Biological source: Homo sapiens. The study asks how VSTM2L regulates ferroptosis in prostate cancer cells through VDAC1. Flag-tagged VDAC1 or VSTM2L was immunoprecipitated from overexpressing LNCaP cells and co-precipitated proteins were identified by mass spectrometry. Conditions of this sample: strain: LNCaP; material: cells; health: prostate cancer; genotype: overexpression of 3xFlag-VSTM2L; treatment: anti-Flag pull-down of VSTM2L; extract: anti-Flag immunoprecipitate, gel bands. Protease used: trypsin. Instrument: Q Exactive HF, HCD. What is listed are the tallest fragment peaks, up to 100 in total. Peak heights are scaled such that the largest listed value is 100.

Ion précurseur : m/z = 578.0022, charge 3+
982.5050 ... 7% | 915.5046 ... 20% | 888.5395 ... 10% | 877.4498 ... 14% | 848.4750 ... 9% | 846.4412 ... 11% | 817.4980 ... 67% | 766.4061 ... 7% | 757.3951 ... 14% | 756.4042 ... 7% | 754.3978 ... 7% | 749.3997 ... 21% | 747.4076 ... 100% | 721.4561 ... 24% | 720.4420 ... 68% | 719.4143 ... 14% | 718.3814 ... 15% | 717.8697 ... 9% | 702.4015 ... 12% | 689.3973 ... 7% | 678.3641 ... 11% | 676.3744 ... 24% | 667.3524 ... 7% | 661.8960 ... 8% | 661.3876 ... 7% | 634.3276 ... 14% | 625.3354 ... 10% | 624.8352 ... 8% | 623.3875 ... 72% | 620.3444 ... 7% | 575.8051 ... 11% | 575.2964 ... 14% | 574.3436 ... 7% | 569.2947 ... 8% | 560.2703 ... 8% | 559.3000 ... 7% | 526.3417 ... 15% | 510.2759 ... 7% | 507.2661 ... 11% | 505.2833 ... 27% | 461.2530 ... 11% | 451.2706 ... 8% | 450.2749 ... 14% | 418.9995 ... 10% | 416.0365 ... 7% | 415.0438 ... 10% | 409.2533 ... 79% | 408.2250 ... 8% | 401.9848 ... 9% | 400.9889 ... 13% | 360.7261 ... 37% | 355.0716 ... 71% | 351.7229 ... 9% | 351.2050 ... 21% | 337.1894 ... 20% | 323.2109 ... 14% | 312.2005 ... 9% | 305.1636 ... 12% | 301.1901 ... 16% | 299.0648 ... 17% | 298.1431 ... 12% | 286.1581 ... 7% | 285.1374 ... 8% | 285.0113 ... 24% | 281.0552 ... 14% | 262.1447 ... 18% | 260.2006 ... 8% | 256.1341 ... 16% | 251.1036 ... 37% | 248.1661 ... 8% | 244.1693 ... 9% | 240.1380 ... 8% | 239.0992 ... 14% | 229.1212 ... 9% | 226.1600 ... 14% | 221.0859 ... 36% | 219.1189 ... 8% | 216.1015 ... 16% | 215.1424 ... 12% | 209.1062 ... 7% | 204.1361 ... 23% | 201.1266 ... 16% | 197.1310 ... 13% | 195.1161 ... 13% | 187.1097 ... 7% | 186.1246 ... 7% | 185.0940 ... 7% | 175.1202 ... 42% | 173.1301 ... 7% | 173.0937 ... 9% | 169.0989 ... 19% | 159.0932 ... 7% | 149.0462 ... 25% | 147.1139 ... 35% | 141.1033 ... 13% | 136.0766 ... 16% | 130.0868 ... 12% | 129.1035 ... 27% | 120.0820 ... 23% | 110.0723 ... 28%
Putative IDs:
1. LPEAPPAAPAPPPPKPGK (very likely, 90%)
Chemical formula: C82H130N20O21
Calculated monoisotopic mass: 1730.9719 Da
Precursor mass error: +7.4 ppm
Matched intensity: 43%
Protein match: V-set and transmembrane domain-containing protein 2-like protein (VSTM2L, Q96N03)
Species: Homo sapiens
Peptide ends: one end was not made by the enzyme
Order not fixed by the main ion series: L1-A4, P5-A7
Fragment matches: 129.1035 = y1-H2O | 130.0868 = y1-NH3 | 147.1139 = y1 | 186.1246 = y2-H2O | 187.1097 = y2-NH3 | 204.1361 = y2 | 215.1424 = y4++ | 240.1380 = int PAA | 298.1431 = int PEA | 301.1901 = y3 | 312.2005 = y6++ | 323.2109 = int PPK | 337.1894 = int APPA | 360.7261 = y7++ | 408.2250 = int PAAPA | 409.2533 = y8++ | 505.2833 = int PPAAPA | 526.3417 = y5 | 623.3875 = y6 | 661.3876 = y14++ | 676.3744 = b7 | 719.4143 = a8 | 720.4420 = y7 | 747.4076 = b8 | 817.4980 = y8 | 888.5395 = y9 | 915.5046 = b10